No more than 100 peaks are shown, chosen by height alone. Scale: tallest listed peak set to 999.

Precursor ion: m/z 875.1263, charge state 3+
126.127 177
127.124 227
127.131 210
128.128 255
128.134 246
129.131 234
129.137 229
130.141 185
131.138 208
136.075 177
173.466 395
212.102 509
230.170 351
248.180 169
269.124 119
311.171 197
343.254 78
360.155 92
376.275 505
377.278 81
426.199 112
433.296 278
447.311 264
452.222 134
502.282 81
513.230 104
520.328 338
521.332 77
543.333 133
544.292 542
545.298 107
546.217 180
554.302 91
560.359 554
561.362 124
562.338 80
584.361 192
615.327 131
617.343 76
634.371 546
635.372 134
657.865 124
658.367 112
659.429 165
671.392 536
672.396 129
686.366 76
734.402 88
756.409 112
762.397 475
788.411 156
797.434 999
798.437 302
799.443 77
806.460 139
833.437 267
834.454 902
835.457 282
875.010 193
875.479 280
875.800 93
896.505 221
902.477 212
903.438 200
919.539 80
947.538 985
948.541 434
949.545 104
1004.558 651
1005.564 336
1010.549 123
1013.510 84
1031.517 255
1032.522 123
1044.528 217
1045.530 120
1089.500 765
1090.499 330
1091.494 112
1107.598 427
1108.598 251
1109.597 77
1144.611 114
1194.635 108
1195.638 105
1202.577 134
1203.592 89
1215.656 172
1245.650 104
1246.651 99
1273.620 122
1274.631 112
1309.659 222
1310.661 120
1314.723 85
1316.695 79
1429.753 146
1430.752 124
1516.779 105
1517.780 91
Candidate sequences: {"(tmt)-IAEQYLGPNVDSPNVYNSGK(tmt)": "99%"}
Molecular formula: C111[13C]8H185N27[15N]2O37
Calculated monoisotopic mass: 2622.3695 Da
Mass error: -4.7 ppm
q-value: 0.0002
Protein match: Alpha-mannosidase (CTHT_0067100, G0SGP6)
Protein positions: 262-281
Taxon: Chaetomium thermophilum
Observed mass: 2622.357 Da
Peak assignments: 376.275 y1, 433.296 y2, 520.328 y3, 634.371 y4, 797.434 y5, 896.505 y6, 1010.549 y7, 1107.598 y8, 554.302 y8^2+, 1194.635 y9, 1309.659 y10, 343.254 b1, 543.333 b3, 671.392 b4, 834.454 b5, 947.538 b6, 1004.558 b7, 1215.656 b9, 1314.723 b10, 1429.753 b11, 1516.779 b12, 617.343 y4-NH3, 806.460 a5, 919.539 a6, 212.102 internal PN, 269.124 internal GPN, 311.171 internal PNV, 426.199 internal PNVD, 513.230 internal PNVDS, 136.075 immonium Y, 230.170 tag ion, 126.127 tag reporter, 127.124 tag reporter, 127.131 tag reporter, 128.128 tag reporter, 128.134 tag reporter, 129.131 tag reporter, 129.137 tag reporter, 130.141 tag reporter, 131.138 tag reporter, 377.278 y1 M+1, 521.332 y3 M+1, 635.372 y4 M+1, 672.396 b4 M+1, 798.437 y5 M+1, 799.443 y5 M+2, 835.457 b5 M+1, 948.541 b6 M+1, 949.545 b6 M+2, 1005.564 b7 M+1, 1108.598 y8 M+1, 1109.597 y8 M+2, 1195.638 y9 M+1, 1310.661 y10 M+1, 1430.752 b11 M+1, 1517.780 b12 M+1

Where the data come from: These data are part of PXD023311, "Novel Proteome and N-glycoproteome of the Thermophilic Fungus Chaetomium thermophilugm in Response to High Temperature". The biological material was derived from Thermochaetoides thermophila. The sample: strain: CGMCC 3.17990; material: mycelium; medium: CCM medium; time: 3 days growth; temperature: 30, 50 and 55 °C mixed in one TMT set; fraction: 3. enzyme=trypsin. Spectra were acquired by HCD fragmentation; the instrument was Q Exactive Plus.